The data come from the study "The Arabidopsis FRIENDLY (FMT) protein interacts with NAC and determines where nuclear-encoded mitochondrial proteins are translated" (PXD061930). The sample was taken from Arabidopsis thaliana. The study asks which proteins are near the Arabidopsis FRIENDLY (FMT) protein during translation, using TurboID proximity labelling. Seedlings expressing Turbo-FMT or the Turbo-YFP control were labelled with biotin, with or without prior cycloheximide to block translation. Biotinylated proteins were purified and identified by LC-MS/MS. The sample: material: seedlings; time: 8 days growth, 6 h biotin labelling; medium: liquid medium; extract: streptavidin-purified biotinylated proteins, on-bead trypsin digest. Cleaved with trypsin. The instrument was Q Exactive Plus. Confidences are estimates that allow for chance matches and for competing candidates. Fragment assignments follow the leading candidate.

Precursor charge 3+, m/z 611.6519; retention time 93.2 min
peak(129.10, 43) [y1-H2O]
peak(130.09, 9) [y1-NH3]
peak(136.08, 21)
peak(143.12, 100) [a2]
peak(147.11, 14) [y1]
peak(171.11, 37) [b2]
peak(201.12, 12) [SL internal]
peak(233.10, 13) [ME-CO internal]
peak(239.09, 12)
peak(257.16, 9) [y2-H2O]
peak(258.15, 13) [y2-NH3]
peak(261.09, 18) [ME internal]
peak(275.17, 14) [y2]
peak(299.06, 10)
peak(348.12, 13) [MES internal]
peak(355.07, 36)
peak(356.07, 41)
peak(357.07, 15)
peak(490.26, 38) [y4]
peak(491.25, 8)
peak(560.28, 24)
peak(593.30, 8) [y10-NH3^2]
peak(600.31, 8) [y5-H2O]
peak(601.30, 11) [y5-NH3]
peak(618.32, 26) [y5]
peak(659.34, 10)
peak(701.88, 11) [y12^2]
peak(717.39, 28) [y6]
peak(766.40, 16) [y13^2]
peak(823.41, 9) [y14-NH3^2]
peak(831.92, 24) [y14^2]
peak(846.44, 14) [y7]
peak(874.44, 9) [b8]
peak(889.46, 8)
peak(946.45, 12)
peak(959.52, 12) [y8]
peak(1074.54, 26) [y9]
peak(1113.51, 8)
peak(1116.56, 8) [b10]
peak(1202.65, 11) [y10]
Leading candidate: AVMESLKDLEVQSQQK - high, 99%
Monoisotopic mass: 1831.9350 Da
Share of listed intensity explained: 73%
Backbone bonds with an ion: 12 of 15